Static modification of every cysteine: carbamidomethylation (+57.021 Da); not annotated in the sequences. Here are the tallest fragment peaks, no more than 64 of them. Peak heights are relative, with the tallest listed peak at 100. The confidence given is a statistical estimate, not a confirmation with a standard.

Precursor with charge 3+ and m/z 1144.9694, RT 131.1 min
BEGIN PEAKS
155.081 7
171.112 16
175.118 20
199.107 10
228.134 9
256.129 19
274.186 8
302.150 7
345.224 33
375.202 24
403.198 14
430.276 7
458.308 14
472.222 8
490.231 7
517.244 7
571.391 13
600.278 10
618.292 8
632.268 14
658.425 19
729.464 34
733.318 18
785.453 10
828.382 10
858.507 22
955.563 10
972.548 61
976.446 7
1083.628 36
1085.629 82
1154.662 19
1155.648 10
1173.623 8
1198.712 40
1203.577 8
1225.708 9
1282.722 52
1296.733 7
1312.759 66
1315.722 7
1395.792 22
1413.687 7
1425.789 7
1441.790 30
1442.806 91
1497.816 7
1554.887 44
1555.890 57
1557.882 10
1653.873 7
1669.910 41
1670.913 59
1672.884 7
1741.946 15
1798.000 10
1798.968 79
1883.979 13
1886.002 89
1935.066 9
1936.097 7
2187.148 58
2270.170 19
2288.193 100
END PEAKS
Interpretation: GLDSLLSIVQM[+15.9949]PGGIPVATTAIGAAGAK[+42.0106]NAGILAAR, very low / GIDSLLSIVQM[+15.9949]PGGIPVATTAIGAAGAK[+42.0106]NAGILAAR, very low
Peak assignments (best match):
- b2, 171.112
- y1, 175.118
- y4, 430.276
- y8, 785.453
- y9, 955.563
- y11, 1083.628
- y12, 1154.662
- b11, 1173.623
- y13, 1225.708
- y14, 1282.722
- b28-H2O++, 1315.722
- y15, 1395.792
- b15, 1497.816
- y21, 1936.097

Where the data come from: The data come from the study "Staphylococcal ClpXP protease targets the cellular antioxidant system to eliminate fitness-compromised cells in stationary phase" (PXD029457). organism=Staphylococcus aureus. Proteolytic enzyme: trypsin. The mass spectrometer was Orbitrap Fusion Lumos.